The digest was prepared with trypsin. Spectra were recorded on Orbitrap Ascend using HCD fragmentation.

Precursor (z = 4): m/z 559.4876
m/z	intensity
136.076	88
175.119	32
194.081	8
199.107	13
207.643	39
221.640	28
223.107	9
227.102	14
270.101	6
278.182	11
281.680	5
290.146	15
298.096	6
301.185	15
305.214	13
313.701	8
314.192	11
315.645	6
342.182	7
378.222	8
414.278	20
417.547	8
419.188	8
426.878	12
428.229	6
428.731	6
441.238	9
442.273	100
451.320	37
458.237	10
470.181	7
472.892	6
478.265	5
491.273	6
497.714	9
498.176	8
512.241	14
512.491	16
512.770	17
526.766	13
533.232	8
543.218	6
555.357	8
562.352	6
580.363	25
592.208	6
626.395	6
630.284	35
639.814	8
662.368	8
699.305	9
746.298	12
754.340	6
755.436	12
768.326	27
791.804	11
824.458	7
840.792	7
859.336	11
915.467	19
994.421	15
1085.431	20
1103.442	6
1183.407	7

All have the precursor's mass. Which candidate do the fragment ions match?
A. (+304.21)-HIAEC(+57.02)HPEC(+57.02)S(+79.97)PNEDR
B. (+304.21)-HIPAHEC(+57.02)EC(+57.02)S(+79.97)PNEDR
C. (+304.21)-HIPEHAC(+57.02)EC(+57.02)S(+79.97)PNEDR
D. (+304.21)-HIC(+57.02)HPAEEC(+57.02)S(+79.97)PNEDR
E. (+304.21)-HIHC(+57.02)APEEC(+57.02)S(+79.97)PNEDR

A, peptide (+304.21)-HIAEC(+57.02)HPEC(+57.02)S(+79.97)PNEDR. Count the b and y ions that match: 22 for A, 13 for B, 13 for C, 13 for D and 13 for E.

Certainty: 0.99
Peak assignments: 175.12 y1, 290.15 y2, 419.19 y3, 533.23 y4, 630.28 y5, 315.65 y5^2, 1183.41 y9, 592.21 y9^2, 840.79 y13^2, 442.27 b1, 221.64 b1^2, 555.36 b2, 278.18 b2^2, 626.40 b3, 313.70 b3^2, 755.44 b4, 378.22 b4^2, 915.47 b5, 458.24 b5^2, 526.77 b6^2, 639.81 b8^2, 426.88 b8^3, 699.31 y6-H3PO4, 859.34 y7-H3PO4, 1085.43 y9-H3PO4, 543.22 y9-H3PO4^2, 791.80 y13-H3PO4^2, 754.34 b10-H3PO4^2, 414.28 a1, 199.11 internal PE-CO, 227.10 internal PE, 270.10 internal C(+57.02)H-CO, 298.10 internal C(+57.02)H, 498.18 internal AEC(+57.02)H, 305.21 cleaved tag